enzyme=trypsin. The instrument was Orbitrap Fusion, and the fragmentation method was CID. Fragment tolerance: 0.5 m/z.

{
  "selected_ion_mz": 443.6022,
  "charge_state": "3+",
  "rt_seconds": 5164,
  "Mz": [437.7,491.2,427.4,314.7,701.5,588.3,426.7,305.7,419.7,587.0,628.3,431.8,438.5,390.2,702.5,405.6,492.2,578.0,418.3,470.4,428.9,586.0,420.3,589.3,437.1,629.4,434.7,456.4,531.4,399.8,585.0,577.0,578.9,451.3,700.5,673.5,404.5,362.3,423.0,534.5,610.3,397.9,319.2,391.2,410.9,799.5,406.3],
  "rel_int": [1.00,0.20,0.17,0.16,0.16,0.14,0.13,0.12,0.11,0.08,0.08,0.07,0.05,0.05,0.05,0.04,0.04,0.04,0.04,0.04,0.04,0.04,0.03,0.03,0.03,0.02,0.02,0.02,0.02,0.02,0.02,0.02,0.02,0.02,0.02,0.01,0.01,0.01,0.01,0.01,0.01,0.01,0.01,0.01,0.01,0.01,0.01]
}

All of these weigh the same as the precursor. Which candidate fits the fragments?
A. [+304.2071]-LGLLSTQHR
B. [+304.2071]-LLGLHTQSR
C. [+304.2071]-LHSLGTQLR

B, which is [+304.2071]-LLGLHTQSR.

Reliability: 0.99
Fragment assignments:
437.7  parent-H2O^3
491.2  y4
314.7  y5^2
701.5  b4
588.3  b3
305.7  y5-H2O^2
419.7  b5^2
628.3  y5
390.2  y3
702.5  b4 M+1
492.2  y4 M+1
578.0  b8^2
418.3  b1
470.4  b6^2
589.3  b3 M+1
629.4  y5 M+1
456.4  y8^2
531.4  b2
399.8  y7^2
391.2  y3 M+1